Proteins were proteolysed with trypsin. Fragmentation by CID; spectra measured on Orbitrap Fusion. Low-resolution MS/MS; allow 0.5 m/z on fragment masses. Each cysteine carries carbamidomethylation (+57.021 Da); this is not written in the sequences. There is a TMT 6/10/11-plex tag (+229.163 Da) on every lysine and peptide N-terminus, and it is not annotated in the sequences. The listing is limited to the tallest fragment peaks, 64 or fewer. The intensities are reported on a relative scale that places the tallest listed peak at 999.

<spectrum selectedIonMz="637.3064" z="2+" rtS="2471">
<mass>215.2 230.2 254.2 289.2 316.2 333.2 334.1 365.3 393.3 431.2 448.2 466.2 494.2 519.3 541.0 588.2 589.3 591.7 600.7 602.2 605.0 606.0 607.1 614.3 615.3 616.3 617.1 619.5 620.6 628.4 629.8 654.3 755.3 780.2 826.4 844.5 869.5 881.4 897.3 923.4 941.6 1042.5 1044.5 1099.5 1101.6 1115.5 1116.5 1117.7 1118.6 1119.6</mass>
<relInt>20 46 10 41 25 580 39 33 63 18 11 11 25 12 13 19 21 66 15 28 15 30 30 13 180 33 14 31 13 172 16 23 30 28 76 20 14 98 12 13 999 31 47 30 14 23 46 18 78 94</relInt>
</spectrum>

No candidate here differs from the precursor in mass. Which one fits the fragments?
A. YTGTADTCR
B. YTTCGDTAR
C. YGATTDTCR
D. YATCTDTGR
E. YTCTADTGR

Option E, YTCTADTGR. Matched b and y ion counts: 5 for A, 7 for B, 3 for C, 8 for D and 14 for E.

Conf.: 99%
Annotated peaks: {"y3-NH3": 316.2, "y3": 333.2, "a1": 365.3, "b1": 393.3, "b2": 494.2, "y6-H2O": 602.2, "precursor-H2O^2+": 628.4, "b3": 654.3, "b4": 755.3, "y7": 780.2, "b5": 826.4, "y8": 881.4, "b6-H2O": 923.4, "b6": 941.6, "b7": 1042.5, "b8": 1099.5}